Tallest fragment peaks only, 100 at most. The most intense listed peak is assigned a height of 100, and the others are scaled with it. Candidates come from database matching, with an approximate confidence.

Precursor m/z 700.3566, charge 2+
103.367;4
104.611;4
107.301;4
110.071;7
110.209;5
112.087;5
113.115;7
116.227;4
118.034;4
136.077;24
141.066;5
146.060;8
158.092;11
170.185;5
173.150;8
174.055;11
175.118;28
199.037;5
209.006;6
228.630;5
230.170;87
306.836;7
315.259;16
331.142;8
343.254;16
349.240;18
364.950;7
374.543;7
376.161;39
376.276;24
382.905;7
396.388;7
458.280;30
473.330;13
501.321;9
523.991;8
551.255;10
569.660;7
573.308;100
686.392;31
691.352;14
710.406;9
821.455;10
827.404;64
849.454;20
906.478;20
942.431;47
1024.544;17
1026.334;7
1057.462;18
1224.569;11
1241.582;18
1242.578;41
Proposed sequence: (tmt)-LDDLYGTW(diox)R
Confidence: 90%
Formula: C60[13C]4H95N14[15N]O20
Monoisotopic mass: 1398.6982 Da
Explained intensity: 65%
Backbone bonds with an ion: 7 of 8
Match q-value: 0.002
Identified fragments: y(1) at 175.118; y(4) at 551.255; y(6) at 827.404; y(7) at 942.431; y(8) at 1057.462; b(1) at 343.254; b(2) at 458.280; b(3) at 573.308; b(4) at 686.392; b(5) at 849.454; b(6) at 906.478; y(1)-NH3 at 158.092; y(2)-NH3 at 376.161; a(1) at 315.259; a(5) at 821.455; prec-H2O++ at 691.352; R-NH3 immonium at 112.087; Y immonium at 136.077; intact tag at 230.170

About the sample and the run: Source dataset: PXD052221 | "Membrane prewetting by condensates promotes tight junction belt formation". The biological source of the sample is Canis lupus familiaris. Conditions of this sample: strain: MDCK-II. Digestion enzyme: trypsin. What were the spectra measured on? Orbitrap Fusion Lumos.